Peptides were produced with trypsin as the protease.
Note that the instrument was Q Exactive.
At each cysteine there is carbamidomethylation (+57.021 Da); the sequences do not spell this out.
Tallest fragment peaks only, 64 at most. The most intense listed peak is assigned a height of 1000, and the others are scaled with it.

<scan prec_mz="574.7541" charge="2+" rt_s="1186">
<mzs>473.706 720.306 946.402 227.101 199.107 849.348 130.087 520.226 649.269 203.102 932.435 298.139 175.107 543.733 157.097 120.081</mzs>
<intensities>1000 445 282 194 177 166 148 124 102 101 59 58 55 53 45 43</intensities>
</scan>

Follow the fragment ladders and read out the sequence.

With m/z 574.7541 and charge 2+, the precursor has a neutral mass of 1147.494 Da.

Starting from water plus a proton (19.018), the y series reads from the C-terminus:
y(n) 520.226: +501.208 = a gap of unknown composition
y(n) 649.269: +129.043 = E
y(n) 720.306: +71.037 = A
y(n) 849.348: +129.042 = E
y(n) 946.402: +97.054 = P
MH+ - last y ion: 202.10 = tentatively T + T

These singly charged ions give only part of the sequence: (202.10 Da)PEAE(501.208 Da).

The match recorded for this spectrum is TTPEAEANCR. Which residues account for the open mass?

TT weighs 202.095, for the gap of 202.10.
ANC[Carbamidomethyl]R weighs 501.212, for the gap of 501.208.
Its calculated mass is 1147.493 Da, and the precursor gives 1147.494.

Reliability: almost certain, 99%
What each peak is:
520.226  y4
649.269  y5
720.306  y6
849.348  y7
946.402  y8
473.706  y8^2
203.102  b2
175.107  a2
199.107  TP internal
227.101  PE internal
298.139  PEA internal